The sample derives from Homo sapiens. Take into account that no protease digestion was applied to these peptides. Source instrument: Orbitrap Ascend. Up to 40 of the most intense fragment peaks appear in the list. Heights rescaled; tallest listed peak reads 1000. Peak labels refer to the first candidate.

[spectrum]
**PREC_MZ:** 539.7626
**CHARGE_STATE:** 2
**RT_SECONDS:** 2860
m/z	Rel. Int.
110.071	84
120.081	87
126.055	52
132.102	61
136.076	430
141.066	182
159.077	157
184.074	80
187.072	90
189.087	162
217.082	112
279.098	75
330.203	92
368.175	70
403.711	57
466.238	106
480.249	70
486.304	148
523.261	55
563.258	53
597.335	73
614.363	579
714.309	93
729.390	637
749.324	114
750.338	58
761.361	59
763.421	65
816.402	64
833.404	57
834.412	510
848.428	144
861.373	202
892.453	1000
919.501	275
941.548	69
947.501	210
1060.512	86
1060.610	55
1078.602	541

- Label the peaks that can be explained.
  [(132.102, "y(1) +L"), (330.203, "y(3) +PT"), (486.304, "y(4) +R"), (614.363, "y(5) +Q"), (729.390, "y(6) +D"), (892.453, "y(7) +Y"), (187.072, "b(2) +GE"), (749.324, "b(6)"), (597.335, "y(5)-NH3"), (159.077, "a(2)"), (279.098, "int YD"), (563.258, "int YDQR"), (136.076, "imm Y")]

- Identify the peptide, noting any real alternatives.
  GEYDQRPTL
Conf.: 99%